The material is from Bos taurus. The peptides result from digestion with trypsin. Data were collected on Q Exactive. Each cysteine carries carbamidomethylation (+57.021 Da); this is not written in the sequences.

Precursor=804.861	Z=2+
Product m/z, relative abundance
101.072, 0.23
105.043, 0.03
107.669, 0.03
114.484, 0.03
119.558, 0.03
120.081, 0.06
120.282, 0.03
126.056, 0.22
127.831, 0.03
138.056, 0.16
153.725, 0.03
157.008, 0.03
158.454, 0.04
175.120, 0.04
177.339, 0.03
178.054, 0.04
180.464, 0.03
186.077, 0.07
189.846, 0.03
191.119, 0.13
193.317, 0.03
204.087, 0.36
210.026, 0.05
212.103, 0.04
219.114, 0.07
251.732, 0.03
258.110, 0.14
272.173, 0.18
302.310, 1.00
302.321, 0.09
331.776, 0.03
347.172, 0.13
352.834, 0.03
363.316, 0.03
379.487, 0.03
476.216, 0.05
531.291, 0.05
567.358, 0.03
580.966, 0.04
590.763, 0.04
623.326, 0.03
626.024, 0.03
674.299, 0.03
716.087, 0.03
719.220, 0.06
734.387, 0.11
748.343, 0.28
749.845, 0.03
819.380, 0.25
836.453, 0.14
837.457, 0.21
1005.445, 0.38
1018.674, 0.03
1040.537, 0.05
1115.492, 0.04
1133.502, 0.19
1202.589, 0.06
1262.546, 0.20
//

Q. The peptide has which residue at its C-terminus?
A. R, arginine.

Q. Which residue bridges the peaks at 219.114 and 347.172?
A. The distance between the peaks is 128.058, which fits the residue mass of glutamine (Q), 128.059.

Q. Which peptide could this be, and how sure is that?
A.
- AFQEQGEAGCASTPR - 0.99

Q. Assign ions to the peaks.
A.
| m/z | ion |
|---|---|
| 101.072 | immonium Q |
| 120.081 | immonium F |
| 175.120 | y1 |
| 191.119 | a2 |
| 219.114 | b2 |
| 258.110 | internal GEA |
| 272.173 | y2 |
| 347.172 | b3 |
| 476.216 | b4 |
| 531.291 | y5 |
| 674.299 | y6-NH3 |
| 748.343 | y7 |
| 819.380 | y8 |
| 1005.445 | y10 |
| 1115.492 | y11-H2O |
| 1133.502 | y11 |
| 1262.546 | y12 |

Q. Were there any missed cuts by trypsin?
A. No, none.

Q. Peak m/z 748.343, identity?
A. The peak at m/z 748.343 is y7: the last 7 residues (GCASTPR), charge 1+.

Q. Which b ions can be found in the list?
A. b2, b3 and b4.